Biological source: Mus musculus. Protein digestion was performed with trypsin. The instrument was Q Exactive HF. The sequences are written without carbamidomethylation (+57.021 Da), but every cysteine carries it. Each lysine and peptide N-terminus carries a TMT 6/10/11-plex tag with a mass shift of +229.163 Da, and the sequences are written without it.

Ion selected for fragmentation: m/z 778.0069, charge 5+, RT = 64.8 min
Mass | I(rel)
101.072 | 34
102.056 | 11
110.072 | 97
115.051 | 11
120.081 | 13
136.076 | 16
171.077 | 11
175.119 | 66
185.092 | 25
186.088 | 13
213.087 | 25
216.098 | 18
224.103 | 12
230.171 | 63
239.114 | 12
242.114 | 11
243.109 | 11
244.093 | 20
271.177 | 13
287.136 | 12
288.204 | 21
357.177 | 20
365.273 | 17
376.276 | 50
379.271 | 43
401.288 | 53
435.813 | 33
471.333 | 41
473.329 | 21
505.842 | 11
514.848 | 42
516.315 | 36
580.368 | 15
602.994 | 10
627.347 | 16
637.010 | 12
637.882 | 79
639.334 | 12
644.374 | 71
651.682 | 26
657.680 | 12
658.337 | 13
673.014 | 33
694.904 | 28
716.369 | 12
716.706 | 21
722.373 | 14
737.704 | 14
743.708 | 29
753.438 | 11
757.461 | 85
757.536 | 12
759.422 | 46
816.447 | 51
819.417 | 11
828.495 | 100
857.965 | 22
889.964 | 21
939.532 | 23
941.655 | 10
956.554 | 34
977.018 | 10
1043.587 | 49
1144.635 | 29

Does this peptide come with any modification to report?
Yes. Modification(s): oxidation on M12.

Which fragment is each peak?
175.119 (y1), 288.204 (y2), 401.288 (y3), 516.315 (y4), 644.374 (y5), 757.461 (y6), 828.495 (y7), 956.554 (y8), 1043.587 (y9), 1144.635 (y10), 757.536 (b3), 379.271 (b3^2), 435.813 (b4^2), 941.655 (b5), 471.333 (b5^2), 514.848 (b6^2), 580.368 (b7^2), 637.882 (b8^2), 694.904 (b9^2), 759.422 (b10^2), 816.447 (b11^2), 889.964 (b12^2), 639.334 (b13^3), 673.014 (b14^3), 743.708 (b16^3), 819.417 (b19^3), 271.177 (y2-17), 627.347 (y5-17), 939.532 (y8-17), 505.842 (b6-18^2), 115.051 (internal-GG), 185.092 (internal-PD-28), 186.088 (internal-GQ), 213.087 (internal-PD), 216.098 (internal-SQ), 239.114 (internal-HT), 243.109 (internal-GGQ), 244.093 (internal-NE), 287.136 (internal-QGT), 357.177 (internal-IQD), 101.072 (immonium Q), 102.056 (immonium E), 110.072 (immonium H), 230.171 (intact tag)

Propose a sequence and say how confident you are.
  KAVLASMDNENM[Oxidation]HTPDIGGQGTTSQAIQDIIR | 99%

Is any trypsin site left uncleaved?
1, C-terminal to K1.

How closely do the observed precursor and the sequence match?
Compared with the calculated m/z (778.0026), the error amounts to +5.5 ppm.

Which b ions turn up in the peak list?
b3, b4, b5, b6, b7, b8, b9, b10, b11, b12, b13, b14, b16 and b19.